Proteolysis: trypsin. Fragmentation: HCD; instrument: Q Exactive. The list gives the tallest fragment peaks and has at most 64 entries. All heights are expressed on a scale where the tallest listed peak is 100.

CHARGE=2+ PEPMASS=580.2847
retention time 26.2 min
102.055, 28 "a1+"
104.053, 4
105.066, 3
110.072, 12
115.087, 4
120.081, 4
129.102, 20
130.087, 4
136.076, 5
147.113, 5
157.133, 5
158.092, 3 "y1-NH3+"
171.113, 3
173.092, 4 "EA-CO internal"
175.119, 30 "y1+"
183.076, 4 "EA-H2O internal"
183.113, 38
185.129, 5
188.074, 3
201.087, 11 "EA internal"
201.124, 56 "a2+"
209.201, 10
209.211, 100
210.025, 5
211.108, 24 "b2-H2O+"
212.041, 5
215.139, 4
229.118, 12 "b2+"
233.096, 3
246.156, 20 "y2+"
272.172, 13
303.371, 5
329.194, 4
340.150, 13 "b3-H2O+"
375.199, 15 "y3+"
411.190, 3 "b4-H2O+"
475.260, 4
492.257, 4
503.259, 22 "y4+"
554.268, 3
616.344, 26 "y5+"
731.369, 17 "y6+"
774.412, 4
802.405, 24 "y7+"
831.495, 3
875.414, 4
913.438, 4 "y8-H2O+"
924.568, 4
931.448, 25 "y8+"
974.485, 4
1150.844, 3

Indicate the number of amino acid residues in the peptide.
The peptide is 10 residues long.

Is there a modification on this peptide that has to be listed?
No modification to report.

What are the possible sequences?
EVEADLQEAR
Estimated confidence: confident, 99%

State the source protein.
Cilia- and flagella-associated protein 45 (A0A1I8GY58), residues 496 to 505; it is shared, with other genes numbering 2.

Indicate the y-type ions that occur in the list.
y1, y2, y3, y4, y5, y6, y7 and y8.

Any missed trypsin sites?
Count: 0.